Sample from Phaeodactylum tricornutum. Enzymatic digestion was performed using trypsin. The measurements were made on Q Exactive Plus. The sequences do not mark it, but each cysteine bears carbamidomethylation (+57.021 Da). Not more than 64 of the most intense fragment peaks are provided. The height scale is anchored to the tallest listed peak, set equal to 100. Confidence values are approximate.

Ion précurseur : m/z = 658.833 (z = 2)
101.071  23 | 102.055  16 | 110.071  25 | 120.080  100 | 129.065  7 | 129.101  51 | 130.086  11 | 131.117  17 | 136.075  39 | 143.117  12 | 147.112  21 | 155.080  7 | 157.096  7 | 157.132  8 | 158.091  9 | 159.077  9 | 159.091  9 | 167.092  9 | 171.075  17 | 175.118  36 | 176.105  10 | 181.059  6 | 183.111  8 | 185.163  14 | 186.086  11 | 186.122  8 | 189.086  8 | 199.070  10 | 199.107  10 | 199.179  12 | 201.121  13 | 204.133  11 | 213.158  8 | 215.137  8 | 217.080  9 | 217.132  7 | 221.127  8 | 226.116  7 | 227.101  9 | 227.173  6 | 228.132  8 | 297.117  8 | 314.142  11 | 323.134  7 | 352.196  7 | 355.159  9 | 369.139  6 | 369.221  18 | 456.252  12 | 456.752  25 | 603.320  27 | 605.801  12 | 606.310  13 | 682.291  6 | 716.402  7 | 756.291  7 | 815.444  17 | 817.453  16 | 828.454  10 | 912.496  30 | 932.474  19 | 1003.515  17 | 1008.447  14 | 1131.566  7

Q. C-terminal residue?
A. Arginine, R.

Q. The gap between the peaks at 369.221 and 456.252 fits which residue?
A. Peak-to-peak difference 87.031; matches serine (S), residue mass 87.032.

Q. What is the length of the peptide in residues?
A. A total of 12 residues.

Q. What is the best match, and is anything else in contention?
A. ANQADTIFSPPR
Assignment confidence: 0.99

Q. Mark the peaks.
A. 120.080 immonium F, 175.118 y1, 603.320 y5, 101.071 immonium Q, 932.474 y8, 369.221 y3, 1003.515 y9, 817.453 y7, 456.252 y4, 314.142 b3, 186.086 b2, 158.091 a2, 297.117 b3-NH3, 716.402 y6, 1131.566 y10, 352.196 y3-NH3